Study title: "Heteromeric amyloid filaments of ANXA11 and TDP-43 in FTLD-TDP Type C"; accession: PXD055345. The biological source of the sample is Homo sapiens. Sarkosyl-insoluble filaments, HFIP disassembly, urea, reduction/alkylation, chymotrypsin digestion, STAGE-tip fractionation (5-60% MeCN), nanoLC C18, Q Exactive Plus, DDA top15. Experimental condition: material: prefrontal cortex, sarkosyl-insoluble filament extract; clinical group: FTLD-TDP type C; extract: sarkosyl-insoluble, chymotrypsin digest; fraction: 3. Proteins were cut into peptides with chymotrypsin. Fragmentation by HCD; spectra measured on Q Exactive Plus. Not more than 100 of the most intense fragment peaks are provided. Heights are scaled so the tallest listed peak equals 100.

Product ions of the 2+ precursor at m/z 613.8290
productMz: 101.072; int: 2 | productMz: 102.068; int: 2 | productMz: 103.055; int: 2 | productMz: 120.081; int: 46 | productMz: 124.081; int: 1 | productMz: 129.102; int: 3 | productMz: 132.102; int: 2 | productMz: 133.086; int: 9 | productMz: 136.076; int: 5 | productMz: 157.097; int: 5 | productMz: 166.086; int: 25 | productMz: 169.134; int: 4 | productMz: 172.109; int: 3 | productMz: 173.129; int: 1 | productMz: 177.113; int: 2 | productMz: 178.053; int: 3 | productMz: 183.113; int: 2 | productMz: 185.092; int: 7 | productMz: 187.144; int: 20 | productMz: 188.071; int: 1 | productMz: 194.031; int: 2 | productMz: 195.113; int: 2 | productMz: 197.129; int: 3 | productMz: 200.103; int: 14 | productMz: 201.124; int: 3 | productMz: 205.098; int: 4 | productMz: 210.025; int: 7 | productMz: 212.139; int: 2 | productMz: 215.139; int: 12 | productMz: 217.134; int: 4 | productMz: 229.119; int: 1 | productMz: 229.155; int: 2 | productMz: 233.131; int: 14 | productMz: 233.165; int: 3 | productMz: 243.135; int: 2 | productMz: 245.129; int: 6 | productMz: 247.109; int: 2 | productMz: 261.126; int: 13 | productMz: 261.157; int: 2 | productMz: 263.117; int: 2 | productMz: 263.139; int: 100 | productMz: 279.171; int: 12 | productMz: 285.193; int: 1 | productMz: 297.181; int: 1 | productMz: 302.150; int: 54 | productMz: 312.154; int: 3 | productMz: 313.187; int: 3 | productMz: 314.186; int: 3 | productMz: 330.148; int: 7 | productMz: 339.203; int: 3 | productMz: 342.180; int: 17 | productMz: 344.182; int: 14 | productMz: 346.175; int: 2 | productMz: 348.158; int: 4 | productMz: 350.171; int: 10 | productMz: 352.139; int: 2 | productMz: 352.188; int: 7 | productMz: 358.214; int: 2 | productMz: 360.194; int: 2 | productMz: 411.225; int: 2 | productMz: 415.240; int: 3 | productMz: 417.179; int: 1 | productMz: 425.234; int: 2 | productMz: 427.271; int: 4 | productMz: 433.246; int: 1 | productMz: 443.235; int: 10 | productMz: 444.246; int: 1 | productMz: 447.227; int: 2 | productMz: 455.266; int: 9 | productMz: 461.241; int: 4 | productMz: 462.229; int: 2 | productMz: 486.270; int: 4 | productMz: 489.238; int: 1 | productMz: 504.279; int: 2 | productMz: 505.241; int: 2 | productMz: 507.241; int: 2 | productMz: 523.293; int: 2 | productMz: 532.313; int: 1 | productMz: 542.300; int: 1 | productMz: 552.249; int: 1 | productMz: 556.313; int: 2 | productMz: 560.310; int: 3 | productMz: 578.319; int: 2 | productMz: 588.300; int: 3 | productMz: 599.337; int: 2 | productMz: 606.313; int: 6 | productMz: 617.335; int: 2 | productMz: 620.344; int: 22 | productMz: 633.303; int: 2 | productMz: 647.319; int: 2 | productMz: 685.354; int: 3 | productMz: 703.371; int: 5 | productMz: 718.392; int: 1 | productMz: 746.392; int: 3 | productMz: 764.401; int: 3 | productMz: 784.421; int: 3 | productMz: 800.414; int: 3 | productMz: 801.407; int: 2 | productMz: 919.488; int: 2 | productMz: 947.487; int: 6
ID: M[Oxidation]ISIVGFLSPF 99%
Modified residues: oxidation on M1 | Elemental formula: C59H91N11O15S | Calculated monoisotopic mass: 1225.6417 Da | Precursor error: +1.4 ppm | Explained intensity: 41% | Bond coverage: 9 of 10 | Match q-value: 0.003
Ions assigned: 263.14 [y2]; 120.08 [immonium F]; 166.09 [y1]; 233.13 [a2]; 261.13 [b2]; 443.24 [b4-H2O]; 350.17 [y3]; 330.15 [b3-H2O]; 245.13 [y2-H2O]; 348.16 [b3]; 461.24 [b4]; 560.31 [b5]; 746.39 [b7-H2O]; 764.40 [b7]; 197.13 [b2-CH4SO]; 617.34 [b6]; 542.30 [b5-H2O]; 433.25 [a4]; 532.31 [a5]